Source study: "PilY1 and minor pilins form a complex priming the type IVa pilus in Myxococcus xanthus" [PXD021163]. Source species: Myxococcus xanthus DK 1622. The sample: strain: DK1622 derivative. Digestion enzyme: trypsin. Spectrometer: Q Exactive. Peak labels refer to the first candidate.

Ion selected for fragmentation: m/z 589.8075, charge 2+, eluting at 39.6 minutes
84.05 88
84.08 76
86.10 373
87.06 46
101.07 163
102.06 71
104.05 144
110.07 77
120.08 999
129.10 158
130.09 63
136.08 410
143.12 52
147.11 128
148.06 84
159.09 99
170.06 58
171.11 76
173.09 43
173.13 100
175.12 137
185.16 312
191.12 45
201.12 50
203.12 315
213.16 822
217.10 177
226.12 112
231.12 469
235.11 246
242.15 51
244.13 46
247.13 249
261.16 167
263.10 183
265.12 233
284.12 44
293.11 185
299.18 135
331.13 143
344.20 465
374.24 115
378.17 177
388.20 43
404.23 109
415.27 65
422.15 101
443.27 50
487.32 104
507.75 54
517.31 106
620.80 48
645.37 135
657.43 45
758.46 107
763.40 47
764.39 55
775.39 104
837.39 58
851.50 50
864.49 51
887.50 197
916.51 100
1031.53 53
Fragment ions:
mz,ion
84.08,Imm-K-NH3
86.10,Imm-L/I
87.06,Imm-N
120.08,Imm-F
129.10,y1-H2O
130.09,y1-NH3
147.11,y1
235.11,a2
244.13,y2-NH3
261.16,y2
263.10,b2
331.13,int(GN(+0.98)SA)
374.24,y3
487.32,y4
657.43,y6
916.51,y9
1031.53,y10
Best match: FDGN(+0.98)SAVLINK, 0.90
Mods: deamidation on N4
Formula: C52H83N13O18
Intensity explained: 31%
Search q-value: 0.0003
Source protein: Large ribosomal subunit protein uL14 (rplN, Q1D765)
Position in protein: 79-89
Organism: Myxococcus xanthus